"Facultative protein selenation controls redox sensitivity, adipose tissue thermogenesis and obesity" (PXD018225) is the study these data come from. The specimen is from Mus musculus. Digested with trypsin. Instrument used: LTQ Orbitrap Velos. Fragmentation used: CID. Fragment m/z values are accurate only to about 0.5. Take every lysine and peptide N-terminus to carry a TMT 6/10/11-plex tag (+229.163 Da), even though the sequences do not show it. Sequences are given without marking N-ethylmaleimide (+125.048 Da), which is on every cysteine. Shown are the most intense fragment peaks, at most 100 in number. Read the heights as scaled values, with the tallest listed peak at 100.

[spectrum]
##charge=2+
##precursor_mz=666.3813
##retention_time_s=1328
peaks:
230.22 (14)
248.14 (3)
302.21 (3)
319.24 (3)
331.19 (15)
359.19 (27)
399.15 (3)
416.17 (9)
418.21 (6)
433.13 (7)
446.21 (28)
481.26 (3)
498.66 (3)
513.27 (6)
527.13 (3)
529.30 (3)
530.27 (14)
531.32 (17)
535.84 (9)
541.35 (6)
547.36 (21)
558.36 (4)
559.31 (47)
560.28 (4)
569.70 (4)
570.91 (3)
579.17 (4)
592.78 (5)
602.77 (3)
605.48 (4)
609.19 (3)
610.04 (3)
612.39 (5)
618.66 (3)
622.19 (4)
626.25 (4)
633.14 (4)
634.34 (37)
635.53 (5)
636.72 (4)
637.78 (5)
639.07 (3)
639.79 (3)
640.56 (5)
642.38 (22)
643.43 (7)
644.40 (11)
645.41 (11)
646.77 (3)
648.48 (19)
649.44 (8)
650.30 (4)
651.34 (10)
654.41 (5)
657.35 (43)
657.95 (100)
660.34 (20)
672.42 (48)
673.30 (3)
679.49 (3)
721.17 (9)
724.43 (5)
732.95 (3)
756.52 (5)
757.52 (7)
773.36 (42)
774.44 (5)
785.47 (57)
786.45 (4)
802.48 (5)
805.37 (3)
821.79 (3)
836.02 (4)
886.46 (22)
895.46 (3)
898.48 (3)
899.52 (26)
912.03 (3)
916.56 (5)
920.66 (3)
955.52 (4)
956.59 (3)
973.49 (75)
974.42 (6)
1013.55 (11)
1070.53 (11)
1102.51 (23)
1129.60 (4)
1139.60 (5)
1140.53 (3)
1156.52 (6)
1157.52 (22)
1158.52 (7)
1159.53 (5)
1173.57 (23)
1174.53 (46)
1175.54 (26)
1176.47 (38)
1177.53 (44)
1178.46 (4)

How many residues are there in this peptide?
Number of residues: 10.

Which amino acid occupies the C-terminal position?
R (arginine).

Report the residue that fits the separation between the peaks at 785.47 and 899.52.
The interval measures 114.05 and matches asparagine (N), residue mass 114.04.

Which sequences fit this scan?
ESILINNGSR [99%]

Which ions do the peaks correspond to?
302.21: y3-NH3, 319.24: y3, 331.19: a1, 359.19: b1, 416.17: y4-NH3, 418.21: a2, 433.13: y4, 446.21: b2, 529.30: y5-H2O, 530.27: y5-NH3, 531.32: a3, 541.35: b3-H2O, 547.36: y5, 559.31: b3, 560.28: b3 iso1, 642.38: y6-H2O, 643.43: y6-H2O iso1, 644.40: a4, 654.41: b4-H2O, 657.35: p-H2O^2, 660.34: y6, 672.42: b4, 673.30: b4 iso1, 757.52: a5, 773.36: y7, 774.44: y7 iso1, 785.47: b5, 786.45: b5 iso1, 886.46: y8, 899.52: b6, 955.52: y9-H2O, 973.49: y9, 974.42: y9 iso1, 1013.55: b7, 1070.53: b8, 1129.60: a9, 1139.60: b9-H2O, 1157.52: b9, 1158.52: b9 iso1

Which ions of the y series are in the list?
y3, y4, y5, y6, y7, y8 and y9.

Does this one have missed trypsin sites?
Count: 0.

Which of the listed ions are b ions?
b1, b2, b3, b4, b5, b6, b7, b8 and b9.